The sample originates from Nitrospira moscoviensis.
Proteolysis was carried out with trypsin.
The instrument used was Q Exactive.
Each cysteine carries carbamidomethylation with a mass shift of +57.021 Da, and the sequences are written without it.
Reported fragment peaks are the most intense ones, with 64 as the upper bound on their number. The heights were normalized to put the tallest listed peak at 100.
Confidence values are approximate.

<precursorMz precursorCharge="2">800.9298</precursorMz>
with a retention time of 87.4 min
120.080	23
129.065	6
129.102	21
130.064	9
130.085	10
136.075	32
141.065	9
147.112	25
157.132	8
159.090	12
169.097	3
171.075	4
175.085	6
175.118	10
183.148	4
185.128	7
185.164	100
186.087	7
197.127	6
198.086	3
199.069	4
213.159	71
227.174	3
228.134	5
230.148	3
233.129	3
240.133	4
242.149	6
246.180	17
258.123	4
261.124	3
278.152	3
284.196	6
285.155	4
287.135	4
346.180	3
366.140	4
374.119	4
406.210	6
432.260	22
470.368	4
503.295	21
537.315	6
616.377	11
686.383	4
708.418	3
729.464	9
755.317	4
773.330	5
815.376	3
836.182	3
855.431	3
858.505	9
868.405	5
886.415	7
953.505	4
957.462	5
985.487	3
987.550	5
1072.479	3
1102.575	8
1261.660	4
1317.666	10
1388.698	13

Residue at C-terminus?
Lysine, symbol K.

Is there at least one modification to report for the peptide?
None to report.

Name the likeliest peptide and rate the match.
* VLAGGTDEELLAWVK [99%]

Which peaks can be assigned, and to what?
129.065	AG internal
129.102	y1-H2O
130.085	y1-NH3
147.112	y1
157.132	LA-CO internal
159.090	Imm-W
185.128	LA internal
185.164	a2
186.087	AGG internal
213.159	b2
227.174	LL internal
242.149	LAG internal
246.180	y2
258.123	AW internal
284.196	b3
287.135	AGGT internal
374.119	DEE internal
432.260	y3
503.295	y4
616.377	y5
729.464	y6
858.505	y7
985.487	b10
987.550	y8
1102.575	y9
1317.666	y12
1388.698	y13